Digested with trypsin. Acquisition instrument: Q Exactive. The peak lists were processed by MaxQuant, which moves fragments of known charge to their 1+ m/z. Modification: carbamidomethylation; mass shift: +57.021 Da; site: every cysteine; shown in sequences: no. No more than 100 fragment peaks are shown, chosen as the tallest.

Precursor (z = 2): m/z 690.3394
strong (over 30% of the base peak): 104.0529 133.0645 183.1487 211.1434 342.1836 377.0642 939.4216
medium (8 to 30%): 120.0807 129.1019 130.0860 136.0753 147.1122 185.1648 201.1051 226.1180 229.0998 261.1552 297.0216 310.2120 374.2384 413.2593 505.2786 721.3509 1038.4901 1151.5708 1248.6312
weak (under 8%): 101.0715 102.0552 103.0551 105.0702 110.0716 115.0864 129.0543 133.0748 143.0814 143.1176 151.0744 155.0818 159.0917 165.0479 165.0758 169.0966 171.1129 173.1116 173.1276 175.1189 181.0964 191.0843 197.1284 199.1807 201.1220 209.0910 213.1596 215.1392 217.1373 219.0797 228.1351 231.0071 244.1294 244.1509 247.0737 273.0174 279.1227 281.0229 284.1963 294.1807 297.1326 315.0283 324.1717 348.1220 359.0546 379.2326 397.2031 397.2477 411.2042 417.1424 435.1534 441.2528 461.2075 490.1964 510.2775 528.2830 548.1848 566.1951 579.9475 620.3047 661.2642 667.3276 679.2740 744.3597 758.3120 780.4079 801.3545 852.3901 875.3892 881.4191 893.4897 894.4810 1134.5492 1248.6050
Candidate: MPLVSMTDMLNK (prob. 99%)
Precursor error: -1.2 ppm
Explained intensity: 59%
Bond coverage: 11 of 11
Neutral mass: 1378.664 Da
Fragment annotation: 104.0529 imm(M); 129.1019 y1-H2O+; 130.0860 y1-NH3+; 147.1122 y1+; 183.1487 PL-CO internal; 185.1648 LV-CO internal; 191.0843 SM-CO internal; 201.1051 a2+; 211.1434 PL internal; 213.1596 LV internal; 219.0797 SM internal; 228.1351 LN internal; 229.0998 b2+; 244.1294 y2-NH3+; 247.0737 DM internal; 261.1552 y2+; 310.2120 PLV internal; 324.1717 b3-H2O+; 342.1836 b3+; 348.1220 MTD internal; 374.2384 y3+; 413.2593 a4+; 435.1534 SMTD internal; 441.2528 b4+; 461.2075 y8-H2O++; 505.2786 y4+; 510.2775 b5-H2O+; 528.2830 b5+; 620.3047 y5+; 721.3509 y6+; 852.3901 y7+; 875.3892 b8+; 939.4216 y8+; 1038.4901 y9+; 1134.5492 y10-NH3+; 1151.5708 y10+; 1248.6312 y11+